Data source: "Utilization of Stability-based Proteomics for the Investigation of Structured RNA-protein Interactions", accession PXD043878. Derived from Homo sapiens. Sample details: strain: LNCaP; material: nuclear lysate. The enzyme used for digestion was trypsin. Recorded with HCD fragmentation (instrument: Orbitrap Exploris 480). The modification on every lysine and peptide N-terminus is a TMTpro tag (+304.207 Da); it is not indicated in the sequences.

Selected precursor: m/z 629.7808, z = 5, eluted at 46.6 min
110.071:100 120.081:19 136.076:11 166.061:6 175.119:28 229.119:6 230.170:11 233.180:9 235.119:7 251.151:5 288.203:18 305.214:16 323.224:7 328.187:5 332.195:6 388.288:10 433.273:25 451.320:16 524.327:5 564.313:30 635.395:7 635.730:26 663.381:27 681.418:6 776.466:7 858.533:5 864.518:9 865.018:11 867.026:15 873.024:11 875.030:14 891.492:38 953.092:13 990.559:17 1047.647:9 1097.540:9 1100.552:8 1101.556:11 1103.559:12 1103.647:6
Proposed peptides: {"QMVIDVLHPGKATVPKTEIR": "99%"}
Precursor mass error: +0.1 ppm
Share of listed intensity explained: 66%
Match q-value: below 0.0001
Protein: Small ribosomal subunit protein eS24 (RPS24, P62847)
Protein's organism: Homo sapiens
Precursor neutral mass: 3143.868 Da
Residues the ladder does not order: P9-V14, P15-E18
Interpreted peaks: imm H (110.071) | y1 (175.119) | int ID (229.119) | int HP (235.119) | int LH (251.151) | y2 (288.203) | tag ion (305.214) | int VID (328.187) | b1 (433.273) | y6^2 (524.327) | b2 (564.313) | y12^3 (635.730) | b3 (663.381) | y13^3 (681.418) | b4 (776.466) | int PGKATV (858.533) | b5 (891.492) | y12^2 (953.092) | b6 (990.559) | y6 (1047.647) | b7 (1103.647)